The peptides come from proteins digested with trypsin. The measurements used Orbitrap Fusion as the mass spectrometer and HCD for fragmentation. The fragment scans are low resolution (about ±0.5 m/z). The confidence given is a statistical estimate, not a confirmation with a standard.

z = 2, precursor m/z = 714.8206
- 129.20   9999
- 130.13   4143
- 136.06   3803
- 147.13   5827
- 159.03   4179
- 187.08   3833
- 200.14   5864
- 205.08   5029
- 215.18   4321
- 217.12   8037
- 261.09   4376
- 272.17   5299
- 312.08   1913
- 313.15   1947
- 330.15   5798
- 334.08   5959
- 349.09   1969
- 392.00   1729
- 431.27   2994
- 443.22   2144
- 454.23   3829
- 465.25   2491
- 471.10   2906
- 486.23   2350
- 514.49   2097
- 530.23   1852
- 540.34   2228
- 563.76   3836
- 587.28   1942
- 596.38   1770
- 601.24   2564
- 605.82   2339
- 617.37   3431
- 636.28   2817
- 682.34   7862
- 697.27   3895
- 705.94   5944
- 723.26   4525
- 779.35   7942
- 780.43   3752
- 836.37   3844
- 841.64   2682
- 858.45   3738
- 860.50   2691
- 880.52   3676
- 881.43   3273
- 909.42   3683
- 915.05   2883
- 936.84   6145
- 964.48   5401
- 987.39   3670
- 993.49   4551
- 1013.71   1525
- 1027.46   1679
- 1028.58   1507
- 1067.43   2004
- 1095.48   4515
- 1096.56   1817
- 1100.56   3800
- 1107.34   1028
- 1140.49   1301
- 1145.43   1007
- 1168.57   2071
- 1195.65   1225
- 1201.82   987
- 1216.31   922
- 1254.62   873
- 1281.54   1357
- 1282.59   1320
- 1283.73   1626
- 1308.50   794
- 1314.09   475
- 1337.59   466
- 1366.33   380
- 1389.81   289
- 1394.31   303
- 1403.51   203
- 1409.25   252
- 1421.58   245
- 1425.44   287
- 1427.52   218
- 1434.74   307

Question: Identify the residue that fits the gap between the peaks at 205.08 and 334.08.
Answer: Subtraction gives 129.00, which matches the residue mass of glutamate (E) (129.04).

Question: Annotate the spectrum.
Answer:
- 147.13: y1 +K
- 349.09: y3 +DS
- 636.28: y6 +SVT
- 723.26: y7 +S
- 836.37: y8 +L
- 964.48: y9 +Q
- 1095.48: y10 +M
- 1281.54: y12 +GE
- 205.08: b2 +M[Oxidation]G
- 334.08: b3 +E
- 465.25: b4 +M
- 187.08: b2-H2O
- 705.94: precursor-H2O++
- 1096.56: y10 13C

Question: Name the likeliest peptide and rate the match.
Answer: {"M[Oxidation]GEMQLSSVTDSK": "confident, 99%"}

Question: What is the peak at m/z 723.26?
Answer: m/z 723.26 is labelled y7, which refers to the last 7 residues (SSVTDSK), charge 1+.

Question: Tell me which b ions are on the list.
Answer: b2, b3 and b4.

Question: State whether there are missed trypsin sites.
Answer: Missed cleavages: none.